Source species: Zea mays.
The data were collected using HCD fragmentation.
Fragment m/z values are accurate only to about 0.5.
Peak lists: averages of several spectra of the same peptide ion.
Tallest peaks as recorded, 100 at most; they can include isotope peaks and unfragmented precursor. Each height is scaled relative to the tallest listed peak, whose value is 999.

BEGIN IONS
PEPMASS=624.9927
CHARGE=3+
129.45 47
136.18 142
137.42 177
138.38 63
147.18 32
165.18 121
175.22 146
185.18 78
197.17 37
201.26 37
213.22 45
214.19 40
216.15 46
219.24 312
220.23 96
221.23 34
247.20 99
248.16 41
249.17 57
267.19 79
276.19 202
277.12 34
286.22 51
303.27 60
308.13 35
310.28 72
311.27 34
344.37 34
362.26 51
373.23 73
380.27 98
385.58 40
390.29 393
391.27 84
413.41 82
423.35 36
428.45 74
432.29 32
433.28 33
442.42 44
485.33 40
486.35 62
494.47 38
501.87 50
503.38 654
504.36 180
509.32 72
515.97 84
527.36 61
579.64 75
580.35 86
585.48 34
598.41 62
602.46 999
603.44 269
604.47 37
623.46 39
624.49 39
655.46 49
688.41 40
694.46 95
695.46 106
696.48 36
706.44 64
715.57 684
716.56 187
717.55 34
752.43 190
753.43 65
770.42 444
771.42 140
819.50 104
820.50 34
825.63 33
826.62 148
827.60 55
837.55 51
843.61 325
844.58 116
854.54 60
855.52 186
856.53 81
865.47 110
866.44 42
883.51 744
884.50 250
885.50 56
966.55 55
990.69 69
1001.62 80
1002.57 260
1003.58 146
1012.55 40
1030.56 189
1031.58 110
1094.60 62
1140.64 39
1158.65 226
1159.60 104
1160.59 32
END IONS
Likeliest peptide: EHIM(ox)AGDIFQIVLSQR
Confidence: 0.99
Runners-up: none in contention
Calculated mass: 1871.9564 Da; Cleavages seen: 14 of 15; Order taken from the database: E1-H2
Interpreted peaks: 175.22 = y_1+, 249.17 = b_2-H2O+, 267.19 = b_2+, 286.22 = y_2-NH3+, 303.27 = y_2+, 362.26 = b_3-H2O+, 373.23 = y_3-NH3+, 380.27 = b_3+, 390.29 = y_3+, 391.27 = y_3+ M+1, 442.42 = b_8++, 485.33 = y_4-H2O+, 486.35 = y_4-NH3+, 503.38 = y_4+, 504.36 = y_4+ M+1, 509.32 = b_4-H2O+, 515.97 = b_9++, 527.36 = b_4+, 598.41 = b_5+, 602.46 = y_5+, 603.44 = y_5+ M+1, 655.46 = b_6+, 715.57 = y_6+, 716.56 = y_6+ M+1, 752.43 = b_7-H2O+, 753.43 = b_7-H2O+ M+1, 770.42 = b_7+, 771.42 = b_7+ M+1, 825.63 = y_7-H2O+, 826.62 = y_7-NH3+, 827.60 = y_7-NH3+ M+1, 843.61 = y_7+, 844.58 = y_7+ M+1, 865.47 = b_8-H2O+, 866.44 = b_8-H2O+ M+1, 883.51 = b_8+, 884.50 = b_8+ M+1, 990.69 = y_8+, 1012.55 = b_9-H2O+, 1030.56 = b_9+, 1031.58 = b_9+ M+1, 1140.64 = b_10-H2O+, 1158.65 = b_10+, 1159.60 = b_10+ M+1